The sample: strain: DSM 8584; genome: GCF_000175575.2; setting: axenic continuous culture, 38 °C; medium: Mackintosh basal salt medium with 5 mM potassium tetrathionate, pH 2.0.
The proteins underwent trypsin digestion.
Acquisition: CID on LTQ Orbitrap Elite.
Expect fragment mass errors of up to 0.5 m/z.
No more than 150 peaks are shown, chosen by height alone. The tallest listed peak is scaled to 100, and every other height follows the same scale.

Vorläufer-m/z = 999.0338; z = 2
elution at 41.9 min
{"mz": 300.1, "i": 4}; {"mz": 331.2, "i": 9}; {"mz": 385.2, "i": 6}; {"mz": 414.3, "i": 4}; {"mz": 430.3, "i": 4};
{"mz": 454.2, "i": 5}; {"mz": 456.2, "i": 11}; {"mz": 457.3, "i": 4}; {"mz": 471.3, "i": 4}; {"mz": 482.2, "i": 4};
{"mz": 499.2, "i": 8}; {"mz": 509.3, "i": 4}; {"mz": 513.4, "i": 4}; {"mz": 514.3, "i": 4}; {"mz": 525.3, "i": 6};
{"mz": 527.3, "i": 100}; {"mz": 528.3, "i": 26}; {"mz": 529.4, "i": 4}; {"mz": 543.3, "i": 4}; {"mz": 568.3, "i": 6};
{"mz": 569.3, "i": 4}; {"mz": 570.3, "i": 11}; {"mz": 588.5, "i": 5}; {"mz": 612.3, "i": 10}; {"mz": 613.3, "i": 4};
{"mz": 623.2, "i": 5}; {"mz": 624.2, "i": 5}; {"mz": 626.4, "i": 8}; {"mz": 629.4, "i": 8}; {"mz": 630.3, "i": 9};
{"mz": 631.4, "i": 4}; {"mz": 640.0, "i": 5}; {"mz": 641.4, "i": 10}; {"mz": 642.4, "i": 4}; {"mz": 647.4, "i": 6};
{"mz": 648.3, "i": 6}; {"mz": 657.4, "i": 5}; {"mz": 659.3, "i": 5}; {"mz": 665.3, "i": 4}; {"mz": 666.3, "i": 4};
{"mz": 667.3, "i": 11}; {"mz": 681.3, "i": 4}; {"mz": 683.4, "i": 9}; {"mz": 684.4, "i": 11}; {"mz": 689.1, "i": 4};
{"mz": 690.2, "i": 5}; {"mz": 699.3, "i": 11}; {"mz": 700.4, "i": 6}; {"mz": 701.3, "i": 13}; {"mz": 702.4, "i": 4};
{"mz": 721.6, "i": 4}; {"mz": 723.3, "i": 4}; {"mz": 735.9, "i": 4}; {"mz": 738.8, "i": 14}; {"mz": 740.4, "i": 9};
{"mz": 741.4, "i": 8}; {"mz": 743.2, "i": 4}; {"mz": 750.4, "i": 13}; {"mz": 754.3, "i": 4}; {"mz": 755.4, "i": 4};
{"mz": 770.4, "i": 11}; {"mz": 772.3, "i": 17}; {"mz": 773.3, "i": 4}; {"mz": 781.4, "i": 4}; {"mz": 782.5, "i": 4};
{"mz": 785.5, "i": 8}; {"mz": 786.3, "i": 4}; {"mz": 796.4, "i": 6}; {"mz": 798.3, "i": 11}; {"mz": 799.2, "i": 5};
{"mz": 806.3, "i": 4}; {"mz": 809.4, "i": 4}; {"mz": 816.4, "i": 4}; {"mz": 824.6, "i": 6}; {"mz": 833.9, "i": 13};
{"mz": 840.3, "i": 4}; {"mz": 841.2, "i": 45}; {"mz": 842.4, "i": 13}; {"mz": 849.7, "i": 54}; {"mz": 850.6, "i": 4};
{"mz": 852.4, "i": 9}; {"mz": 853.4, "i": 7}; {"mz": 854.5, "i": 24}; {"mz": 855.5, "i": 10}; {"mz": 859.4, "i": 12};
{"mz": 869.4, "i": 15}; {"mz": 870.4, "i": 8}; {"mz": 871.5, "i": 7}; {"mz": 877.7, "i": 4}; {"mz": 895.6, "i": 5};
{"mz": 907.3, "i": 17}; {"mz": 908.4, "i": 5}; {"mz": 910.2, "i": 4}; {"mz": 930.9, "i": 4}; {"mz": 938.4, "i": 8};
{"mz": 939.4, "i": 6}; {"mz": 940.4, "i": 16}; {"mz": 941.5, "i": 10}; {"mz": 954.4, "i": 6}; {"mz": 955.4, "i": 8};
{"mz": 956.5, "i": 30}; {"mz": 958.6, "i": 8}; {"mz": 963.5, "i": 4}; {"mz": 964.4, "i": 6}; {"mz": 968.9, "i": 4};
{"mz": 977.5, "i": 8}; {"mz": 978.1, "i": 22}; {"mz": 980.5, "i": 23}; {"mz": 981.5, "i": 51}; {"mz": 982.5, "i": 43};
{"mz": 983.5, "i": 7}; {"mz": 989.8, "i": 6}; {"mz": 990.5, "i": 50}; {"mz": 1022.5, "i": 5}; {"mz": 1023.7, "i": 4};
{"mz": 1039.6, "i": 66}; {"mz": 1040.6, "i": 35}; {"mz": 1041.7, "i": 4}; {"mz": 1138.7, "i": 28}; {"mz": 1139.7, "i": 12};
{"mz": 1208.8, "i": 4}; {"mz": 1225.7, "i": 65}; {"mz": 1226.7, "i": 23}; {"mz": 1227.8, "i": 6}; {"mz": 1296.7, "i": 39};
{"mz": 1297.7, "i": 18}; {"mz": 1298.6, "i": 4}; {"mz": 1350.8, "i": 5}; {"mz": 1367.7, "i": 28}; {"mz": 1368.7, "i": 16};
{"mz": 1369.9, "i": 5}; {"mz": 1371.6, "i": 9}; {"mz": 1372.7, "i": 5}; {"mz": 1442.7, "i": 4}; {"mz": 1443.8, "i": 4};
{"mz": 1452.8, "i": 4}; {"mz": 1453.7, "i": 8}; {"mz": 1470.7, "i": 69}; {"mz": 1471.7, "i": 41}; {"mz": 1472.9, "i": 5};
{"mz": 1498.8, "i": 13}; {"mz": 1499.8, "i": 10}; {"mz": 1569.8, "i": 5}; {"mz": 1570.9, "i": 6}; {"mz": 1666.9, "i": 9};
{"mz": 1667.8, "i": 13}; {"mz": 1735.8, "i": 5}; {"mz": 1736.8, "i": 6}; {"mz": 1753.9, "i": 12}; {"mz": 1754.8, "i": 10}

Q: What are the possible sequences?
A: ALDQAMAASVGKNNVPVSPK
How sure: 99%

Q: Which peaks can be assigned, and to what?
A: 300.1 = b_3 | 331.2 = y_3 | 430.3 = y_4 | 471.3 = a_5 | 482.2 = b_5-17 | 499.2 = b_5 | 509.3 = y_5-18 | 527.3 = y_5 | 528.3 = y_5+i | 570.3 = y_11(2+) | 612.3 = b_6-18 | 626.4 = y_6 | 630.3 = b_6 | 631.4 = b_6+i | 683.4 = b_7-18 | 684.4 = b_7-17 or y_14(2+) | 701.3 = b_7 | 702.4 = b_7+i | 740.4 = y_7 | 750.4 = y_15(2+) | 754.3 = b_8-18 | 772.3 = b_8 | 773.3 = b_8+i | 841.2 = b_9-18 | 849.7 = y_17(2+) | 854.5 = y_8 | 855.5 = y_8+i | 859.4 = b_9 | 940.4 = b_10-18 | 963.5 = y_19(2+) | 1022.5 = y_10-17 | 1023.7 = y_10-17+i | 1039.6 = y_10 | 1040.6 = y_10+i | 1138.7 = y_11 | 1139.7 = y_11+i | 1225.7 = y_12 | 1226.7 = y_12+i | 1296.7 = y_13 | 1297.7 = y_13+i | 1350.8 = y_14-17 | 1367.7 = y_14 | 1368.7 = y_14+i | 1371.6 = b_14 | 1372.7 = b_14+i | 1442.7 = a_15 | 1453.7 = b_15-17 | 1470.7 = b_15 | 1471.7 = b_15+i | 1498.8 = y_15 | 1499.8 = y_15+i | 1569.8 = y_16 | 1570.9 = y_16+i | 1666.9 = b_17 | 1735.8 = b_18-18 | 1753.9 = b_18 | 1754.8 = b_18+i

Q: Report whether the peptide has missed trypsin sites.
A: Cleavage was missed after K12, for a total of 1.